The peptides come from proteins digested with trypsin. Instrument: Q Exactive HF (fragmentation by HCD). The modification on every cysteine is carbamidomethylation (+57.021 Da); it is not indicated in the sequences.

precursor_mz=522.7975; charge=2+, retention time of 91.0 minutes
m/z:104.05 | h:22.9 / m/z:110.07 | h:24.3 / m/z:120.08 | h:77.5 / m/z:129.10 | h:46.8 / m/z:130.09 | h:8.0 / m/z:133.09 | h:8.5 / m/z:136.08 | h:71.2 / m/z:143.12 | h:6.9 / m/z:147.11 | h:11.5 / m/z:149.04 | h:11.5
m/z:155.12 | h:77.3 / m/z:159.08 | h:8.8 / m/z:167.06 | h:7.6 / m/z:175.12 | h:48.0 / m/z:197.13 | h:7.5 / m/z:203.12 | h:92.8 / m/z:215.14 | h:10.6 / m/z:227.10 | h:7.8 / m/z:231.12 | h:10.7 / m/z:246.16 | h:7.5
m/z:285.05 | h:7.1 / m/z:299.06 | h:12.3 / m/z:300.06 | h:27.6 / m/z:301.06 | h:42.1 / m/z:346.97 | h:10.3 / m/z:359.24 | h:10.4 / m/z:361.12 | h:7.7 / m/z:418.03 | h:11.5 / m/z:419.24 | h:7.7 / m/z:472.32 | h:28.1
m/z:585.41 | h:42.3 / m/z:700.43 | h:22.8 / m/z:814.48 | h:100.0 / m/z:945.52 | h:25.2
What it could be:
* VMNDLLLAR: 99%
PTMs: none
Chemical formula: C45H81N13O13S
Calculated mass: 1043.5798 Da
Precursor error: +0.7 ppm
Cleavages seen: 8 of 8
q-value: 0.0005
Neutral mass: 1043.580 Da
Order taken from the database: none
Marked peaks: {"imm. M": 104.05, "y1": 175.12, "a2": 203.12, "b2": 231.12, "y2": 246.16, "y3": 359.24, "internal MND": 361.12, "y4": 472.32, "y5": 585.41, "y6": 700.43, "y7": 814.48, "y8": 945.52}